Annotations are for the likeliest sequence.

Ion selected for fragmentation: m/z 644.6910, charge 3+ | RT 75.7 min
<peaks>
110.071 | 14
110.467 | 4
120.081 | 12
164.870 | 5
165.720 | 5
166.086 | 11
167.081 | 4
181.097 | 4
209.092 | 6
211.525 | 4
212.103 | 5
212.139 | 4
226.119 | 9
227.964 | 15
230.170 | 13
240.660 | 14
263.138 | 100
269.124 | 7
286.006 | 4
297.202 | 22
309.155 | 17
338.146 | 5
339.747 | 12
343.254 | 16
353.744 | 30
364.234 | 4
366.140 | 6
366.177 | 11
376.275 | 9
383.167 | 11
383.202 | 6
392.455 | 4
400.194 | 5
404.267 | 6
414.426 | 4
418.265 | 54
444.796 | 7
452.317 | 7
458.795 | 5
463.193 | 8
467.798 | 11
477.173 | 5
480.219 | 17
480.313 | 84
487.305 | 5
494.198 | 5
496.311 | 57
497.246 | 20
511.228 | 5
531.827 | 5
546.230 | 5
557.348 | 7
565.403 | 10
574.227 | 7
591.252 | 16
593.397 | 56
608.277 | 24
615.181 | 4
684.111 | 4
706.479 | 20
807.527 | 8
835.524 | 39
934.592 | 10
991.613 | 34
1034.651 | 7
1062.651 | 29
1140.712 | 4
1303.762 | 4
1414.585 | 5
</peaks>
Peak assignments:
mz,ion
263.14,y2
480.31,b2
496.31,b7^2+
593.40,b3
418.27,b5^2+
835.52,b5
991.61,b7
353.74,b4^2+
1062.65,b8
608.28,internal PPNGNQ
297.20,b3^2+
706.48,b4
309.16,internal PPN
480.22,internal PPNGN
343.25,b1
110.07,immonium H
240.66,b2^2+
230.17,whole tag
120.08,immonium F
366.18,internal PPNG
383.17,internal PNGN
166.09,y1
467.80,b6^2+
565.40,a3
934.59,b6
226.12,internal QP
807.53,a5
1034.65,a8
269.12,internal PNG
452.32,a2
458.80,b6-H2O^2+
487.31,b7-H2O^2+
212.10,internal PN
511.23,internal PNGNQ
531.83,b8^2+
364.23,internal HII
Best hit: (tmt)-LHIIEVGAPPNGNQPF (prob. 99%)
PTMs: a TMT 6/10/11-plex tag on the N-terminus | Calculated monoisotopic mass: 1931.0468 Da | Precursor error: +2.3 ppm | Backbone bonds with an ion: 10 of 15 | Organism: Drosophila melanogaster | Measured neutral mass: 1931.051 Da | Cleavage: one end was not made by the enzyme

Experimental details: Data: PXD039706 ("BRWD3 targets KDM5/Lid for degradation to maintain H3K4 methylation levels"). Organism(s): Drosophila melanogaster. Sample conditions: material: embryos; time: 18-24 h after egg laying; extract: anti-HA immunoprecipitation; mixed conditions: BRWD3-HA IP and Oregon-R control IP, 3 replicates each. Digestion of the proteins employed trypsin. Fragmentation was carried out by HCD, with Orbitrap Fusion as the instrument.